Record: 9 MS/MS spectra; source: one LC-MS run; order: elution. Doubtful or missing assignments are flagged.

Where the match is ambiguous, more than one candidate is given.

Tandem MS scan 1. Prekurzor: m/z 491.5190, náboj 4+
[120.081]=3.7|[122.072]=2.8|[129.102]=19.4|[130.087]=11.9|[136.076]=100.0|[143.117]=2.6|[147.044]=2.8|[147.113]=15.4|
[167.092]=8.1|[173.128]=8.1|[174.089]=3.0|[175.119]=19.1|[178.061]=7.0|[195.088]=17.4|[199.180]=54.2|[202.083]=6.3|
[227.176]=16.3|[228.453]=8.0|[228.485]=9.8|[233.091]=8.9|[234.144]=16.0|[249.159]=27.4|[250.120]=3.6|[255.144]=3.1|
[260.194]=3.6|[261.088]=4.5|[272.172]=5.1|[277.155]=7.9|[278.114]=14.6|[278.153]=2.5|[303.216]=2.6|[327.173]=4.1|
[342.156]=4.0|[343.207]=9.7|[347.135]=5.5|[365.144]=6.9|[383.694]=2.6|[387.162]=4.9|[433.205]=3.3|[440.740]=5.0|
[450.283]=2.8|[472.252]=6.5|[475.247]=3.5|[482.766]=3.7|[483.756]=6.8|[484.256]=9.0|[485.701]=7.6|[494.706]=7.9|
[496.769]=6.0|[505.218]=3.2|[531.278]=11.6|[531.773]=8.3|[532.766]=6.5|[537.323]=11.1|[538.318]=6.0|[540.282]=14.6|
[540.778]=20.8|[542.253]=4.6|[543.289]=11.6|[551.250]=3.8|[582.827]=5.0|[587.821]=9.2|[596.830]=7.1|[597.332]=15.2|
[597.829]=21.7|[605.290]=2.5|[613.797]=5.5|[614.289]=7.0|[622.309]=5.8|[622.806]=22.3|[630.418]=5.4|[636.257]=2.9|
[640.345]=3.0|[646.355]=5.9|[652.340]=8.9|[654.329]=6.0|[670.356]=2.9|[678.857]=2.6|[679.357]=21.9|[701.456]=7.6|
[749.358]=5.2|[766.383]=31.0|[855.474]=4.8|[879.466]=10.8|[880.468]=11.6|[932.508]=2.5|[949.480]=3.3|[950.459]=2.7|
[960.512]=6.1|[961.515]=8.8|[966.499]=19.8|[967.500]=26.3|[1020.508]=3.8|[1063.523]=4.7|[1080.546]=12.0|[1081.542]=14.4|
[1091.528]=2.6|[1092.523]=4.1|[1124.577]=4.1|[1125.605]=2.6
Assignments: 175.119 y1, 255.144 y2-17, 272.172 y2, 327.173 y6-18^2, 343.207 y3, 472.252 y4, 496.769 b9^2, 531.278 b10-18^2, 531.773 b10-17^2, 540.282 b10^2, 540.778 b10^2+i, 543.289 y5, 587.821 b11-18^2, 596.830 b11^2, 597.332 b11^2+i, 597.829 b11^2+2i, 646.355 b12^2, 654.329 y6-17, 855.474 b8
Best hit: DRLALSQAHSLVQAEAPR via the M+1 peak
Reliability: 90%
Chemical formula: C83H140N28O27; From protein: Mitochondrial import inner membrane translocase subunit Tim29 (TIMM29, Q9BSF4)

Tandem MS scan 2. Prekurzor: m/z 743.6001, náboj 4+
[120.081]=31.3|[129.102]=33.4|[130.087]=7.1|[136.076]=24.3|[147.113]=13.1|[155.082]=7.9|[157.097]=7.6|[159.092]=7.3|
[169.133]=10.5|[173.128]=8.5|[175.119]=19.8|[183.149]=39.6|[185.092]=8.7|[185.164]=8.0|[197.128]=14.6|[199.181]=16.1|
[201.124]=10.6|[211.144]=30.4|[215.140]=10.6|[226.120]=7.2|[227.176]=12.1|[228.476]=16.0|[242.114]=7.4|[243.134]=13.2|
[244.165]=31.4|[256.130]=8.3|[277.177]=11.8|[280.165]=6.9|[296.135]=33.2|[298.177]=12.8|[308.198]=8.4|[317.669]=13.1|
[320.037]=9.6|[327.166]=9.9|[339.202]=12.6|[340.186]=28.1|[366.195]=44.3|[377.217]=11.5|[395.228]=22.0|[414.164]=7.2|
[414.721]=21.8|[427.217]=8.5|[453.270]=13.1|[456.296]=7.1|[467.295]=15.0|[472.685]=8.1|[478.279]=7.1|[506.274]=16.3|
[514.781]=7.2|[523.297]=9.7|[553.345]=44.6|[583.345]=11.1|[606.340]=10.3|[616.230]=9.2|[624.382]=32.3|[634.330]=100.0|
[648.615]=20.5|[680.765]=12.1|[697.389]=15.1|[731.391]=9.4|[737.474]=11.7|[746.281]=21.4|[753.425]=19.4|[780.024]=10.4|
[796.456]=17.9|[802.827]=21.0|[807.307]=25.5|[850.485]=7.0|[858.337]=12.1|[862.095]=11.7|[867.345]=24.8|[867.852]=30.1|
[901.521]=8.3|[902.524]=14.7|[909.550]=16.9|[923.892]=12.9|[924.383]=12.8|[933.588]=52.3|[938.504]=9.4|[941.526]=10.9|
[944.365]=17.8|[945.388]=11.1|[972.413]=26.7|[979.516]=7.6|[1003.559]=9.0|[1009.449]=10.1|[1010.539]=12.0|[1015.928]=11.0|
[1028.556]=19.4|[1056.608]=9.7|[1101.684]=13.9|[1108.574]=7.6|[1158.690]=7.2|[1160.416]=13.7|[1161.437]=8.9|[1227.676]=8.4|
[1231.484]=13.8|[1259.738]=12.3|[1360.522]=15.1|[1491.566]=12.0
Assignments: 129.102 y1-18, 130.087 y1-17, 147.113 y1, 280.165 internal PLS-18, 296.135 b3, 298.177 internal PLS, 308.198 internal PPL, 317.669 b6^2, 339.202 internal PLQ, 340.186 internal PLE, 366.195 b7^2, 395.228 internal PPLS, 414.721 b8^2, 427.217 internal SPLE, 453.270 internal PLEL, 472.685 y10-18^2, 478.279 a5, 506.274 b5, 514.781 b10^2, 606.340 a6, 634.330 b6, 648.615 y19^3, 680.765 y14^2, 731.391 b7, 746.281 y15^2, 780.024 y23^3, 802.827 y16^2, 807.307 y9-18, 858.337 y17-18^2, 867.345 y17^2, 867.852 y17^2+i, 923.892 y18^2, 941.526 b9, 944.365 y10-18, 972.413 y19^2, 1010.539 b10-18, 1015.928 y20^2, 1028.556 b10, 1108.574 b11-17, 1161.437 y12-17, 1231.484 y13-18, 1360.522 y14, 1491.566 y15
Best hit: TGHPLQPPLSPLELME[-18.0106]ASEHGGCSTP[+15.9949]GCK
Reliability: 35%
Also possible: something else (65%)

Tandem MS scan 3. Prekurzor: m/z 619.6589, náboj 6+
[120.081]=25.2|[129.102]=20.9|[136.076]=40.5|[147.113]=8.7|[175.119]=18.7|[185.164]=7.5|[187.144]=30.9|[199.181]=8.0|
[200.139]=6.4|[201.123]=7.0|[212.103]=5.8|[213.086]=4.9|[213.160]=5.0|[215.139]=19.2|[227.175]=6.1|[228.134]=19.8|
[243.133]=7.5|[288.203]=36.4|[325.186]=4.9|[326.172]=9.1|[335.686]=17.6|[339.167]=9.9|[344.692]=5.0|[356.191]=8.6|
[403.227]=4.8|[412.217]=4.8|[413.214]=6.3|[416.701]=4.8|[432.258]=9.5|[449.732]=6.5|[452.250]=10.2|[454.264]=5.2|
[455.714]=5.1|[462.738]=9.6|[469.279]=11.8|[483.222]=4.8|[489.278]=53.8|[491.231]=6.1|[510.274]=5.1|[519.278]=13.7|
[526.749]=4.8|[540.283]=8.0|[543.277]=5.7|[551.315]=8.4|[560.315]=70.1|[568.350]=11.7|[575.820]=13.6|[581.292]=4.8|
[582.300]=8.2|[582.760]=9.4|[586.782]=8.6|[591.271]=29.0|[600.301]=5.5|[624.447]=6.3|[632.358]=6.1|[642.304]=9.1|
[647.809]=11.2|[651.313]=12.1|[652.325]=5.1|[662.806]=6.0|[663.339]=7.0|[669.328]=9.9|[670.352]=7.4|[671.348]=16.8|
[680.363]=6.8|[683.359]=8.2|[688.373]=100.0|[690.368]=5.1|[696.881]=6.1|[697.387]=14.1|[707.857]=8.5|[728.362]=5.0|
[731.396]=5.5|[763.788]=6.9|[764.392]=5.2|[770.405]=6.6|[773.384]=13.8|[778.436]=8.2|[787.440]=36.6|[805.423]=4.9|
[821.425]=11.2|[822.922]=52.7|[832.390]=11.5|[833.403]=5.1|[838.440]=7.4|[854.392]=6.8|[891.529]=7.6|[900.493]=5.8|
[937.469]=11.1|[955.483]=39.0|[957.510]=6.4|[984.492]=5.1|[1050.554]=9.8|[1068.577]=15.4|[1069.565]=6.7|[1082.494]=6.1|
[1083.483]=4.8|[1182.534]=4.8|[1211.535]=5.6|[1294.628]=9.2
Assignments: 129.102 y1-18, 136.076 immonium Y, 147.113 y1, 413.214 y3, 455.714 b7^2, 491.231 b8^2, 526.749 b9^2, 543.277 y9^2, 582.760 b10-17^2, 586.782 y10^2, 591.271 b10^2, 642.304 y11-18^2, 647.809 b11^2, 651.313 y11^2, 707.857 y12^2, 764.392 y6, 821.425 y7, 984.492 y8, 1294.628 b11
Best hit: QEDRHLMAAEIPNIKPDILIIESTYGTHIHEK via the M+1 peak
Reliability: 85%
Also possible: something else (15%)
Chemical formula: C164H263N45O51S; From protein: Cleavage and polyadenylation specificity factor subunit 3 (CPSF3, Q9UKF6)

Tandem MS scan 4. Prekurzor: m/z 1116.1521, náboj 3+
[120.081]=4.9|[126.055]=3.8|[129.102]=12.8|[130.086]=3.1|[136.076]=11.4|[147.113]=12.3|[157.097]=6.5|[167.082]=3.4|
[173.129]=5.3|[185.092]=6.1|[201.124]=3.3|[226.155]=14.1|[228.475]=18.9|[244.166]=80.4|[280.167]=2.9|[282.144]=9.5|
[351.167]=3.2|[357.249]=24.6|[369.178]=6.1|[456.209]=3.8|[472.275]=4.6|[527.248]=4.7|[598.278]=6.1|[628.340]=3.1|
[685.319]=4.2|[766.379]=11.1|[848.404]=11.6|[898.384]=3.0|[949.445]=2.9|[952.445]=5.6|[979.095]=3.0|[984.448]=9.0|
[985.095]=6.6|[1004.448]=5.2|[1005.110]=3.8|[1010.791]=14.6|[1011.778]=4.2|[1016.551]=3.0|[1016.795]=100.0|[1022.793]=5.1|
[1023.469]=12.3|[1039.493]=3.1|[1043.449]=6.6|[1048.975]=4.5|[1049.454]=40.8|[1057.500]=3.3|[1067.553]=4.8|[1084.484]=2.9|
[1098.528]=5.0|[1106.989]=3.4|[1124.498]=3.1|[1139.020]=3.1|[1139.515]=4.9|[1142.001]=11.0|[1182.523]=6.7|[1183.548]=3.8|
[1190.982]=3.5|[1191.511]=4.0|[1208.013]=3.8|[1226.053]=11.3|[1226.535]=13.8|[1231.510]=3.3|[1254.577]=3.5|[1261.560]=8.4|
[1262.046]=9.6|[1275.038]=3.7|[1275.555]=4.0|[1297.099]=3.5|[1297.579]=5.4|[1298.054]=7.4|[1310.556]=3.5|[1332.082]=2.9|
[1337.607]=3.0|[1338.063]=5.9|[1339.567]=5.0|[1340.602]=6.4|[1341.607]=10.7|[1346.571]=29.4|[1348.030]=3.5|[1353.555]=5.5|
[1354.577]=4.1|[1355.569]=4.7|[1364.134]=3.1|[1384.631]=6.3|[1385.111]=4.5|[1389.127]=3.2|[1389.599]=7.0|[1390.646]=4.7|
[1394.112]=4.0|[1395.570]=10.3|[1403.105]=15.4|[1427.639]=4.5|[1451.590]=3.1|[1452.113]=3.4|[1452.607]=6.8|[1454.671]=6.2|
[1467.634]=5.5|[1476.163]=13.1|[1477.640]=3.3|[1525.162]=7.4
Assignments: 120.081 immonium F, 129.102 y1-18, 130.086 y1-17, 136.076 immonium Y, 147.113 y1, 173.129 a2, 201.124 b2, 226.155 y2-18, 244.166 y2, 280.167 b3-18, 282.144 internal SPP, 357.249 y3, 369.178 internal SPPS, 456.209 internal PPSSS, 472.275 y4, 527.248 internal PPSSSA, 766.379 y6, 848.404 y15^2, 949.445 y17^2, 952.445 y8, 1049.454 y9-18, 1124.498 y10, 1139.020 y20-98^2, 1139.515 y20-98^2+i, 1182.523 y21-98^2, 1226.053 y22-98^2, 1231.510 y21^2, 1261.560 y23-98^2, 1275.038 y22^2, 1297.099 y24-98^2, 1310.556 y23^2, 1340.602 y25-98^2, 1348.030 b26-17^2, 1389.127 b27-98^2, 1389.599 y25^2, 1427.639 y27-98^2, 1467.634 y27-18^2, 1476.163 y28-98^2, 1525.162 y28^2
Best hit: LSPPSSSAASSYS[+79.9663]FSDLNSTRGDADMYDLPK
Reliability: 45%
Also possible: LSPPSSSAASSYSFS[+79.9663]DLNSTRGDADMYDLPK (25%); LSPPSSSAASS[+79.9663]YSFSDLNSTRGDADMYDLPK (20%)
From protein: Emerin (EMD, P50402)

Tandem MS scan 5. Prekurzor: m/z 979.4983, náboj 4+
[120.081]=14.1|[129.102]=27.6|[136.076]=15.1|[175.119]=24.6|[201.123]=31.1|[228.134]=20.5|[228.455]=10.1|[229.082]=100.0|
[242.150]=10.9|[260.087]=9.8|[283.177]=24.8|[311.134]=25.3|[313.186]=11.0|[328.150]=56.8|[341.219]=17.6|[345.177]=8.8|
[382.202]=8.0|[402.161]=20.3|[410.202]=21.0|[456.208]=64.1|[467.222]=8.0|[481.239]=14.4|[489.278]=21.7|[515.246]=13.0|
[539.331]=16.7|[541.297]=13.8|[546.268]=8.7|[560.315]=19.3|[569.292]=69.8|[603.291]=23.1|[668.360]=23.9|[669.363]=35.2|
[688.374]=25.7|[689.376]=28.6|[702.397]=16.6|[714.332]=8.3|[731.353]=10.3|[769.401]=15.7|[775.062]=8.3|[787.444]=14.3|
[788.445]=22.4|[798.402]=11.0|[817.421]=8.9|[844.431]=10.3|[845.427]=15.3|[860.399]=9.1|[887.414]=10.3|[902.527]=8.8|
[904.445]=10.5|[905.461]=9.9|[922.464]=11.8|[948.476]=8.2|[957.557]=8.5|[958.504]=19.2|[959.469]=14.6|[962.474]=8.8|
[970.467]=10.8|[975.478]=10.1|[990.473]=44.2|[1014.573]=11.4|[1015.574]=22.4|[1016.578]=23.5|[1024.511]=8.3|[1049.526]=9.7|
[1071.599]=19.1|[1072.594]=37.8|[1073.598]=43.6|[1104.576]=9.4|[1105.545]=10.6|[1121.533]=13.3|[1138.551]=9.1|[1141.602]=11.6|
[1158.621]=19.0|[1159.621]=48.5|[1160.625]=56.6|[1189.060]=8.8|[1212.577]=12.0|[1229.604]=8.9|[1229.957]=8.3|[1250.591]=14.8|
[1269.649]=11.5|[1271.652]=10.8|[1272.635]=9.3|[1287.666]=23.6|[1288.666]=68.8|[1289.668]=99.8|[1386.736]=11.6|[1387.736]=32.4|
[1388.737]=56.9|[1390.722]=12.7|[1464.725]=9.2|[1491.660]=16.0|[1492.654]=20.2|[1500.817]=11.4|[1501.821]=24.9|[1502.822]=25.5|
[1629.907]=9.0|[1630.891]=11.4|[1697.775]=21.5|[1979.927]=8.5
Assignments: 120.081 immonium F, 129.102 y1-18, 136.076 immonium Y, 201.123 a2, 541.297 b5, 546.268 y5, 603.291 y6, 714.332 y7-17, 731.353 y7, 769.401 b7, 817.421 b22^3, 844.431 y8, 845.427 y8+i, 1104.576 b20^2, 1121.533 y10, 1229.604 y22-18^2, 1250.591 y11, 1464.725 y13
Best hit: DLPSKLDPLESSRDFLSHGLNQTLEYNLQGPGNMK via the M+1 peak
Reliability: 85%
Also possible: something else (15%)
Chemical formula: C170H269N47O57S; From protein: Zinc finger protein 536 (ZNF536, O15090)

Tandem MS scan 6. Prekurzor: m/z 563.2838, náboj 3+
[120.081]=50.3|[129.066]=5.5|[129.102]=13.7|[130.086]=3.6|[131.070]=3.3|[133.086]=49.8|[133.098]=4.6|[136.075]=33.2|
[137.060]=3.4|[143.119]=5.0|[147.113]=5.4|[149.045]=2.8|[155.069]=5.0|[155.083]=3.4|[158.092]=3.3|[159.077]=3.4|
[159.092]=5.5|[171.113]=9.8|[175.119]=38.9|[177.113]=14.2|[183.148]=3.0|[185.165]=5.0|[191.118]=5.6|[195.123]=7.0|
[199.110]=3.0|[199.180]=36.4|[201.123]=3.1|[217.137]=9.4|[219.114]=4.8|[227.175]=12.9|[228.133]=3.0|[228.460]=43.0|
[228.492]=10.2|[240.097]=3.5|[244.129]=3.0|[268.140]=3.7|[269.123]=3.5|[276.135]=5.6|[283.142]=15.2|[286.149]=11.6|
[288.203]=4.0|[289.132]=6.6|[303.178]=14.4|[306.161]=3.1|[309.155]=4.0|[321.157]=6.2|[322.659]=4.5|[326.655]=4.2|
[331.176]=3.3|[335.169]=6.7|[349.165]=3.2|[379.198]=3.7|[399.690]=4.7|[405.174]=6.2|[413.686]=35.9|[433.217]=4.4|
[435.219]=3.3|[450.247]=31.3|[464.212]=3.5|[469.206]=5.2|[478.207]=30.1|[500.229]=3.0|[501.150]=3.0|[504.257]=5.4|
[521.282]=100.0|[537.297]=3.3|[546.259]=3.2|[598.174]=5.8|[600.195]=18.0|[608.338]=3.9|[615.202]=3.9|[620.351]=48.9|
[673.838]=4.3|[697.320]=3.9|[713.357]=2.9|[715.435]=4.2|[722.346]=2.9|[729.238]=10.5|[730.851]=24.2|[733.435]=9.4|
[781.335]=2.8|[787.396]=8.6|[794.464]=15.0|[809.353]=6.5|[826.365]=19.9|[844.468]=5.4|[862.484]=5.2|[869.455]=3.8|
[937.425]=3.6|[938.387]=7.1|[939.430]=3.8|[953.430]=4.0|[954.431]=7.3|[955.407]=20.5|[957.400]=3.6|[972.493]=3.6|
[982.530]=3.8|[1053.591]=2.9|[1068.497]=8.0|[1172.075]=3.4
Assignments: 120.081 immonium F, 143.119 internal VA-28, 158.092 y1-17, 171.113 internal VA, 175.119 y1, 191.118 internal AF-28, 199.180 a2, 219.114 internal AF, 227.175 b2, 228.133 internal LN, 276.135 internal FQ, 286.149 y2-17, 303.178 y2, 433.217 y3-17, 450.247 y3, 504.257 y4-17, 521.282 y4, 620.351 y5, 733.435 y6, 826.365 b7, 844.468 y7-18, 862.484 y7, 938.387 b8-17, 955.407 b8, 1068.497 b9
Best hit: LLNNAFEELVAFQR, carrying an aluminium ion in place of three protons (+23.958 Da) at an undetermined site
Reliability: 90%
From protein: DNA replication licensing factor MCM3 (MCM3, P25205)

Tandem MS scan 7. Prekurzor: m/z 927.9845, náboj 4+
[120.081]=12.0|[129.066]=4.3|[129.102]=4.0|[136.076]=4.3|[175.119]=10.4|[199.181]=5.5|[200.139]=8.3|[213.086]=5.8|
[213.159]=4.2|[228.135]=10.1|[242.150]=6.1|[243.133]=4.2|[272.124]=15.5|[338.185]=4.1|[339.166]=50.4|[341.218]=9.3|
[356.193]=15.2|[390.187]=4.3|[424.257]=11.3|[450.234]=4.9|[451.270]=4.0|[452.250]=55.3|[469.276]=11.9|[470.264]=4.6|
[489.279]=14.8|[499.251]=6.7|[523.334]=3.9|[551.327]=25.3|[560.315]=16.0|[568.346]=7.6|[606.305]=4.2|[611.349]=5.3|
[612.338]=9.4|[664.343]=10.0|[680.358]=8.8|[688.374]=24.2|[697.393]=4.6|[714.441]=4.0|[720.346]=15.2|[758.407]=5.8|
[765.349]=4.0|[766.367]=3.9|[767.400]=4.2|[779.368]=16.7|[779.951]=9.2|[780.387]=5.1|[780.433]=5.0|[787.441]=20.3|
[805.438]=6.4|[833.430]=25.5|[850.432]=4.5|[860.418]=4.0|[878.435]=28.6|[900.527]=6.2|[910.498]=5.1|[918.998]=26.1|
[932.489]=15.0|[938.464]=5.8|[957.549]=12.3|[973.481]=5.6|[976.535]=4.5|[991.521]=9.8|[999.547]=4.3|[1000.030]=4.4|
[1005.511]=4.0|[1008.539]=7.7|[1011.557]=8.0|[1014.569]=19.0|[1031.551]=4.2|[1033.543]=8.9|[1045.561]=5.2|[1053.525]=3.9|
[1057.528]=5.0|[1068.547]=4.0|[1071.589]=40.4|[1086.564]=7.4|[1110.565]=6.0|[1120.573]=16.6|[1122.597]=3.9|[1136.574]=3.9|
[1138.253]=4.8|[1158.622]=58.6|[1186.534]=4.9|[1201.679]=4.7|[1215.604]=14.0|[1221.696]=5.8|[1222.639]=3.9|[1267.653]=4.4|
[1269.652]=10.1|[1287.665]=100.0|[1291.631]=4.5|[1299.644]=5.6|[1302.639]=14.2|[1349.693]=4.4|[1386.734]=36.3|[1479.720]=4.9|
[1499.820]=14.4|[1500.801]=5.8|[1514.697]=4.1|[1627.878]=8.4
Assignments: 120.081 immonium F, 129.102 y1-18, 200.139 a2, 228.135 b2, 341.218 b3, 611.349 y12^2, 758.407 b13-18^2, 767.400 b13^2, 850.432 y16^2, 1011.557 y10, 1136.574 y21-18^2, 1221.696 y12
Best hit: QVIREDLGKEIHDLFQSFDDTPLGTASLAQVHK via the M+1 peak
Reliability: 45%
Also possible: something else (55%)

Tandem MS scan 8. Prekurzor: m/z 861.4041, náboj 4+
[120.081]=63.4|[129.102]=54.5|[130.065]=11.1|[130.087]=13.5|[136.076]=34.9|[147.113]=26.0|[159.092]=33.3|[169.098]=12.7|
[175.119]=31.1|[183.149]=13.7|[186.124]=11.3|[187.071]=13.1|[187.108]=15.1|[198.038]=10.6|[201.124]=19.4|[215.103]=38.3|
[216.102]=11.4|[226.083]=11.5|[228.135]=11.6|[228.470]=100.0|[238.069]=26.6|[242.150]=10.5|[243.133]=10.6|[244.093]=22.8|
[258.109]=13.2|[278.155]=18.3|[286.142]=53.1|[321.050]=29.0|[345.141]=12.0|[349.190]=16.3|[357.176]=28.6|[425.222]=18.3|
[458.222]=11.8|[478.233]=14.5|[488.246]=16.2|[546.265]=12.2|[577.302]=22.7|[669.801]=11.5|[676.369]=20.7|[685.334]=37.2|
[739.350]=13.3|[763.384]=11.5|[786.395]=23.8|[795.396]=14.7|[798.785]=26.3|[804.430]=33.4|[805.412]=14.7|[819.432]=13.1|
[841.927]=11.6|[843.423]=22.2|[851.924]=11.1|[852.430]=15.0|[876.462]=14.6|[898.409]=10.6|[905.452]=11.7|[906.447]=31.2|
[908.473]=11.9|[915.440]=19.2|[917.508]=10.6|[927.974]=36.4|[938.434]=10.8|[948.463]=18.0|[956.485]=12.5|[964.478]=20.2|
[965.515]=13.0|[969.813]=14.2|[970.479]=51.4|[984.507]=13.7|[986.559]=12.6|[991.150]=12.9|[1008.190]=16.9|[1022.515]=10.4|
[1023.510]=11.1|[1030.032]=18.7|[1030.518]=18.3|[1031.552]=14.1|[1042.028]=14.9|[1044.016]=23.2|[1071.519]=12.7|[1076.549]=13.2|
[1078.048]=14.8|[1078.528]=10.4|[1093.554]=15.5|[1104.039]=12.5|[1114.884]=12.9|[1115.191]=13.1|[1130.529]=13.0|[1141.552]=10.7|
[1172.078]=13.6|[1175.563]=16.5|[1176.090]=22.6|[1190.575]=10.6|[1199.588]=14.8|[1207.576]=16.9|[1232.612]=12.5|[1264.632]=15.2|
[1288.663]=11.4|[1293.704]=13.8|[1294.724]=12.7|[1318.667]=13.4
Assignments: 129.102 y1-18, 130.087 y1-17, 136.076 immonium Y, 147.113 y1, 187.071 b2, 278.155 y2, 345.141 b4, 349.190 y3, 458.222 b5, 478.233 y4, 577.302 y5, 676.369 y6, 804.430 y7, 917.508 y8, 927.974 y16^2, 984.507 y17^2, 1042.028 y18^2, 1190.575 y21-17^2
Best hit: ADTGLDDDIENEADISMYGKEELLQVVEAMK via the M+1 peak
Reliability: 90%
Also possible: ADTGLDDDIEN[+0.9840]EADISMYGKEELLQVVEAMK (5%)
Chemical formula: C145H233N35O57S2; From protein: Kinesin-like protein KIF20A (KIF20A, O95235)

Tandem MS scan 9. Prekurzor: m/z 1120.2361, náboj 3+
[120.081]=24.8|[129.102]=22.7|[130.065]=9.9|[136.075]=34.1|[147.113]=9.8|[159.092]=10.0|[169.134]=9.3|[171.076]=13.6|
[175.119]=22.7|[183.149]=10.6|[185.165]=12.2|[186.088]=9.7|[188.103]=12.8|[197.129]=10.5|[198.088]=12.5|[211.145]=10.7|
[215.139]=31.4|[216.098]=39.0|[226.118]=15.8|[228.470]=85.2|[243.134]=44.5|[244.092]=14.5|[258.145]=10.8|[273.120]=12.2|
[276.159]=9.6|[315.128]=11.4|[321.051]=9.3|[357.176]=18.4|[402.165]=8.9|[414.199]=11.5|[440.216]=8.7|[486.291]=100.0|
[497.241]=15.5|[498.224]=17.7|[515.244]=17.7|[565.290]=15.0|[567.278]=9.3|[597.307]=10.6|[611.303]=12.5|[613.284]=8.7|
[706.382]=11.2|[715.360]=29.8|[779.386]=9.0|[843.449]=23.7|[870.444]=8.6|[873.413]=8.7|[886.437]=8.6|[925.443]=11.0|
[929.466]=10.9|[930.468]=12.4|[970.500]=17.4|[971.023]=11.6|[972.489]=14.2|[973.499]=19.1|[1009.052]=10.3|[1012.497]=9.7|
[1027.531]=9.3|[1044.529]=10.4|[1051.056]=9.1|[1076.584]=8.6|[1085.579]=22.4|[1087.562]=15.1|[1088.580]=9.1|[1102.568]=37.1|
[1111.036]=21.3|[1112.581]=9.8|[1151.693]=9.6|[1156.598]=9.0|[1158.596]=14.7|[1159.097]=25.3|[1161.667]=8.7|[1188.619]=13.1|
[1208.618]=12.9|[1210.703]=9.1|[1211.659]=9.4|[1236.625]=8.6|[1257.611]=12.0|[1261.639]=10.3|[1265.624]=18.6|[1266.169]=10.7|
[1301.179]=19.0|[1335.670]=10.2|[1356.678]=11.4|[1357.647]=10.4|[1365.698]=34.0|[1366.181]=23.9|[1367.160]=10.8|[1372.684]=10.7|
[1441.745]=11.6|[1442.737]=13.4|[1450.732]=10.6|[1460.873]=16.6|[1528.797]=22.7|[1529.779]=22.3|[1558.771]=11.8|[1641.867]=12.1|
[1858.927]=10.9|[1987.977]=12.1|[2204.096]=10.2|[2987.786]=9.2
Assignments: 129.102 y1-18, 147.113 y1, 215.139 a2, 243.134 b2, 258.145 y2-18, 273.120 internal NTG, 276.159 y2, 315.128 internal EAN, 357.176 b3, 414.199 internal EANV, 440.216 b4-18, 486.291 y4, 497.241 b5-18, 498.224 b5-17, 515.244 b5, 611.303 b6-17, 715.360 y7, 843.449 y8, 929.466 y17^2, 972.489 y9, 973.499 y9+i, 1085.579 y10, 1158.596 y21^2, 1159.097 y21^2+i, 1257.611 b12, 1356.678 y25-17^2, 1441.745 y13, 1442.737 y13+i, 1528.797 y14, 1641.867 y15
Best hit: LENTGIEANVLCLESEISENILEKGGDPLEK via the M+2 peak
Reliability: 80%
Also possible: LENTGIEANVLCLESEISEN[+0.9840]ILEKGGDPLEK via the M+1 peak (15%); LENTGIEAN[+0.9840]VLCLESEISENILEKGGDPLEK via the M+1 peak (5%)
From protein: Protein SCAF11 (SCAF11, Q99590)

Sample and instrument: Organism of origin: Homo sapiens. Pull-down of endogenously NeonGreen-tagged DNA polymerase theta (Polθ) from nuclear extracts of HEK-293T knock-in cells to identify its binding partners, compared with the same beads incubated in extracts of untagged parental HEK cells. The study addresses how Polθ repairs DNA double-strand breaks in mitosis and interacts with homologous recombination proteins; three independent experiments were analysed. Digestion enzyme: trypsin. Instrument and fragmentation method: Orbitrap Exploris 480, HCD.